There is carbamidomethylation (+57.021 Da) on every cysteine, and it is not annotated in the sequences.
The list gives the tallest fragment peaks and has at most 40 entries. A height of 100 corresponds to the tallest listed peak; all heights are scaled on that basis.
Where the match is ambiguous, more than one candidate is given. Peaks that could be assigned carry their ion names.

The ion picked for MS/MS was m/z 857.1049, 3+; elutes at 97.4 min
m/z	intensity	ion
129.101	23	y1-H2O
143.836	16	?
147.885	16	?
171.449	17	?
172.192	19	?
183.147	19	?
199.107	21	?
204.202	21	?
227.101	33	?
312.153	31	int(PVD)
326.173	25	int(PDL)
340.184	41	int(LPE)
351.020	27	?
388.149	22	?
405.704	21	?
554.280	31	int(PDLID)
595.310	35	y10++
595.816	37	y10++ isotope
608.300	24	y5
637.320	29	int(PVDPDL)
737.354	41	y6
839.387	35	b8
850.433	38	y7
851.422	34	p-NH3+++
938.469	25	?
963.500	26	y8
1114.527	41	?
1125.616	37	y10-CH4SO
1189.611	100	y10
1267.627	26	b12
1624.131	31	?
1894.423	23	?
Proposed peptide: MAPVDPDLIDSILPELIESM(ox)INK
How sure: fairly confident
Other contenders: none
Modifications: oxidation on M20
Formula: C113H189N25O38S2
Calculated monoisotopic mass: 2568.3067 Da
Share of listed intensity explained: 63%
Bond coverage: 7 of 22
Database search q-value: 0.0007
Observed mass: 2568.293 Da
Order not fixed by the main ion series: M1-L8, I9-I12, P14-E15, S19-K23

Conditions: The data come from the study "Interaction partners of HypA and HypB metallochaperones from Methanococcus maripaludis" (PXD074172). Derived from Methanococcus maripaludis. Strep-tagged bait proteins purified on Strep-Tactin resin; bait-containing fractions combined and processed (some as gel bands); LC-MS/MS on Orbitrap Fusion Lumos. Conditions of this sample: material: Strep-Tactin affinity-purified protein complexes. Digestion enzyme: trypsin. Tandem mass spectra were obtained on Orbitrap Fusion Lumos.